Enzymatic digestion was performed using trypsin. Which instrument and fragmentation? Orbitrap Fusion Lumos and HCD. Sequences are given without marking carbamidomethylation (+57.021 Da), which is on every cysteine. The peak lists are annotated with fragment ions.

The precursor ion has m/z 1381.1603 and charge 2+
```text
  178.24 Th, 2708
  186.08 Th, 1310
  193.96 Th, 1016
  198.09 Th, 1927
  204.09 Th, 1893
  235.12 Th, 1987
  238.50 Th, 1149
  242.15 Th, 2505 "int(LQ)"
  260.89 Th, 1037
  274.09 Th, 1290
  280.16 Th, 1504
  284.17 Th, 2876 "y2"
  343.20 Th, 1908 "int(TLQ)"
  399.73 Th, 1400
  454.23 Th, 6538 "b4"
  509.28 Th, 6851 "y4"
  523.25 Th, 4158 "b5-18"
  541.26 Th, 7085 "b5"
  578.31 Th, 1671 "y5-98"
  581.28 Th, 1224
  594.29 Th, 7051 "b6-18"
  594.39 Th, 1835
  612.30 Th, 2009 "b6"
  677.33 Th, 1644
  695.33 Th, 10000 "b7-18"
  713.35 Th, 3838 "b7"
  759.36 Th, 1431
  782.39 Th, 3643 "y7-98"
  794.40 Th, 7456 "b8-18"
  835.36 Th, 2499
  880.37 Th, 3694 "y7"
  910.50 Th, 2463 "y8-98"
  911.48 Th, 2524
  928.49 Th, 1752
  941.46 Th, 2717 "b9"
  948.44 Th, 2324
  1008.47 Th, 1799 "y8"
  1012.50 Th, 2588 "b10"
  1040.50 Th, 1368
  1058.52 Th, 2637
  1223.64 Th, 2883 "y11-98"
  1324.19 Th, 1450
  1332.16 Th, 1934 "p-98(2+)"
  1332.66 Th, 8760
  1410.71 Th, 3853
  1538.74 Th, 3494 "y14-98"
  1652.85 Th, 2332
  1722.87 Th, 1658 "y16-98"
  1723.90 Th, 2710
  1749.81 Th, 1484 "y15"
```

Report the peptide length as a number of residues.
A total of 25 residues.

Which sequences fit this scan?
(pyro)-QTLQSATVEAIEADEAIKGFS(ph)PQHK
ID confidence: 99%

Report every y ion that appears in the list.
y2, y4, y7, y8 and y15.

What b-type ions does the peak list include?
b4, b5, b6, b7, b9 and b10.

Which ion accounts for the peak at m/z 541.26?
For m/z 541.26, the assignment is b5: the first 5 residues (QTLQS), charge 1+.

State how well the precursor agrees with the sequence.
theoretical_mz=1381.1577; error=+1.9 ppm.